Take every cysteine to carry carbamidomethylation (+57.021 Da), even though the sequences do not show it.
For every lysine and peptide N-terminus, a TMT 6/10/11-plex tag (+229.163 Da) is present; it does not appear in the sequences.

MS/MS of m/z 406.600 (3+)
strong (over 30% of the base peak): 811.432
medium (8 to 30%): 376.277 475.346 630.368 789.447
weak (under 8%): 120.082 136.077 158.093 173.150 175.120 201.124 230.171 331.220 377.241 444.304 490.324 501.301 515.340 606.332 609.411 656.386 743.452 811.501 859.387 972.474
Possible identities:
#1 TLADIVK [99%]
PTMs: only the fixed ones | Molecular formula: C50[13C]8H102N10[15N]2O15 | Calculated mass: 1216.7797 Da | Explained intensity: 28% | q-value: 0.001 | From protein: Malic enzyme (NADP) (maeB, Q0KCX7) | Residues: 264-270 | Observed mass: 1216.778 Da | Residues the ladder does not order: none
Marked peaks:
* 230.171 = intact tag
* 331.220 = b1
* 376.277 = y1
* 444.304 = b2
* 475.346 = y2
* 515.340 = b3
* 630.368 = b4
* 743.452 = b5

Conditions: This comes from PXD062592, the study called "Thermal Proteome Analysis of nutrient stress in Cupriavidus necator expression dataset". The sample was taken from Cupriavidus necator H16. Conditions of this sample: strain: H16; material: cells. The sample was digested using trypsin. Mass spectrometer used: Q Exactive. Processing: isotope clusters collapsed and converted to charge 1; other peaks left as measured.